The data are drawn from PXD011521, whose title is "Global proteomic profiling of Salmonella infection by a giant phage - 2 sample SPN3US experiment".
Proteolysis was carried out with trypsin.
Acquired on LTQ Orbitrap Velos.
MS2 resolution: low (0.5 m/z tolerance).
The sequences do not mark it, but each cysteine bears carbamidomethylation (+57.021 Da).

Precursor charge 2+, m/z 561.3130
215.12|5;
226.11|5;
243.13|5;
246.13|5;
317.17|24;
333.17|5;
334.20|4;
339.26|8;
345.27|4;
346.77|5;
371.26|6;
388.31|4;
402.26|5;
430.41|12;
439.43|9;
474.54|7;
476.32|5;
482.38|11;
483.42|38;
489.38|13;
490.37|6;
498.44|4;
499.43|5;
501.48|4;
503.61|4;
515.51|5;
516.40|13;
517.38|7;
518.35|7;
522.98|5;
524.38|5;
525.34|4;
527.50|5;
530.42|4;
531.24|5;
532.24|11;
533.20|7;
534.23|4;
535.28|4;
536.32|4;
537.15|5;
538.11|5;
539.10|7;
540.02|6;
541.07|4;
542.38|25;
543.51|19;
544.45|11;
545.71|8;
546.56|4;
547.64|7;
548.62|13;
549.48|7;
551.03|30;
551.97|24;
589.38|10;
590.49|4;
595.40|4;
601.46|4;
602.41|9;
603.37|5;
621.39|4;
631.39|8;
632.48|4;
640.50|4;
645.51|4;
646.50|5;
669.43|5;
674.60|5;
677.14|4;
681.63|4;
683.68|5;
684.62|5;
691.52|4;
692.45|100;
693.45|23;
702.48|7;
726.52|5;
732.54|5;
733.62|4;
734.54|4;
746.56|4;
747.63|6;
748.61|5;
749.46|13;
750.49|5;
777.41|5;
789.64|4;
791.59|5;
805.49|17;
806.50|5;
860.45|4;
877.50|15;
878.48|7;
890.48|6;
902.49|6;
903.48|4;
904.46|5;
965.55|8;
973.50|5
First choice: GVCLPLHLGR
Probability correct: 99%
Also possible: none found
Formula: C49H84N16O12S
Monoisotopic mass: 1120.6175 Da
Mass error: -5.4 ppm
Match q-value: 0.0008
Measured neutral mass: 1120.611 Da
Residues whose order the peaks leave open: G1-V2, G9-R10
Interpreted peaks:
  692.45 y6
  483.42 y8²⁺
  317.17 b3
  693.45 y6+i
  805.49 y7
  749.46 a7
  430.41 b4
  482.38 y4
  965.55 y8
  890.48 b8
  806.50 y7+i
  402.26 a4
  215.12 y2-NH3
  777.41 b7
  345.27 y3
  595.40 y5